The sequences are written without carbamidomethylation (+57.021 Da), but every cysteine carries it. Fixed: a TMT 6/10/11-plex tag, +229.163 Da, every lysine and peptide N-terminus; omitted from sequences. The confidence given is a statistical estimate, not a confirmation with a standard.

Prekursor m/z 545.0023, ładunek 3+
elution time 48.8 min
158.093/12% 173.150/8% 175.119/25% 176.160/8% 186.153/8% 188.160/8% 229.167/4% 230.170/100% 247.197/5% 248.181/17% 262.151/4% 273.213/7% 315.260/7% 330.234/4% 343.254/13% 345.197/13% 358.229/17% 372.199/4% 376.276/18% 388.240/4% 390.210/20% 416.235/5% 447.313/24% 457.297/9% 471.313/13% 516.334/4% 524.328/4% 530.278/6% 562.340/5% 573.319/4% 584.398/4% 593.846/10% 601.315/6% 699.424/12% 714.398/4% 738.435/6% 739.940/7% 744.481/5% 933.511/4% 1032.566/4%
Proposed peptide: GENALKDAK 0.99
Precursor error: +2.2 ppm | Bond coverage: 7 of 8 | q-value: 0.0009 | Protein: Keratin, type II cytoskeletal 1 (KRT1, P04264)
Peak identities:
- intact tag, 230.170
- y2, 447.313
- y1, 376.276
- b7²⁺, 593.846
- b4, 601.315
- b3, 530.278
- b2, 416.235
- y3, 562.340
- a4, 573.319
- a2, 388.240
- b5, 714.398

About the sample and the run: The sample was taken from Emiliania huxleyi. The digesting enzyme was trypsin. Fragmentation was carried out by HCD, with Q Exactive HF as the instrument.